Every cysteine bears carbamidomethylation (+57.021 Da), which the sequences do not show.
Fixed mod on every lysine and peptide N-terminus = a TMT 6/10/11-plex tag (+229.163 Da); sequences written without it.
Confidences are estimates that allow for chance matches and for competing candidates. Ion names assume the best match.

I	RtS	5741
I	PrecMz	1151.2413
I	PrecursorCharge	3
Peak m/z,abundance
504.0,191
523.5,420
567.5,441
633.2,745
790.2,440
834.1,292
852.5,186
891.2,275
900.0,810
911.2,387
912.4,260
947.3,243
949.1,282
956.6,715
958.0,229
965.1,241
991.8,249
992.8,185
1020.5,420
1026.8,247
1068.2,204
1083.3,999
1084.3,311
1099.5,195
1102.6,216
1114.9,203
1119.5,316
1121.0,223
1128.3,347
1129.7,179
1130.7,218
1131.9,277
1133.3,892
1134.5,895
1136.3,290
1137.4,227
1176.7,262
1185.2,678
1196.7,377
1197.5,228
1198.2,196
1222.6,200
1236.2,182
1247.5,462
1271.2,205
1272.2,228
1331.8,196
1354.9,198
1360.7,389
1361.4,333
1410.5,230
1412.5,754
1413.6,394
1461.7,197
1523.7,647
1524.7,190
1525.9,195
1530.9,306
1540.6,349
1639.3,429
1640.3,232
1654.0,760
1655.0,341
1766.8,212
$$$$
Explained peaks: 504.0 [y4], 633.2 [y5 +E], 911.2 [y7 +YD], 1083.3 [y9 +GD], 1196.7 [y10 +I], 1412.5 [y12 +SE], 1540.6 [y13 +Q], 1766.8 [y15 +LL], 1331.8 [y24^2], 790.2 [b5], 1134.5 [b9], 1247.5 [b10 +L], 1360.7 [b11 +L], 1461.7 [b12 +T], 900.0 [b15^2 +SHL], 956.6 [b16^2 +L], 1020.5 [b17^2 +Q], 1128.3 [b19^2 +SE], 1185.2 [b20^2 +I], 1271.2 [b22^2 +GD], 1410.5 [b24^2 +YD], 1639.3 [b28^2], 1272.2 [y23-H2O^2], 891.2 [b6 or b15-H2O^2], 912.4 [y7 isotope], 1084.3 [y9 isotope], 1197.5 [y10 isotope], 1413.6 [y12 isotope]
Likeliest peptide: LTCADTTAALLTSHLLQSEIGDYDETLDR
Match confidence: 99%
Not ruled out: nothing close
Calculated monoisotopic mass: 3450.7027 Da; Explained intensity: 54%; Backbone bonds with an ion: 15 of 28; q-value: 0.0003; Protein: FERM, ARHGEF and pleckstrin domain-containing protein 2 (FARP2, O94887); Organism: Homo sapiens; Order taken from the database: L1-D5, T6-A9, S13-H14, S18-E19, G21-D22, Y23-D24, T26-D28

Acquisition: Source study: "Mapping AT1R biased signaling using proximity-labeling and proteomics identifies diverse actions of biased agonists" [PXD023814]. Biological source: Homo sapiens. The sample: material: cells (streptavidin-enriched proximity-labeled proteins); genotype: doxycycline-inducible AT1R-APEX overexpression; extract: biotin-streptavidin enrichment; method: TMT multiplexed labeling, Orbitrap. Enzyme used for proteolysis: trypsin. Acquired with CID fragmentation. Fragment m/z values are accurate only to about 0.5.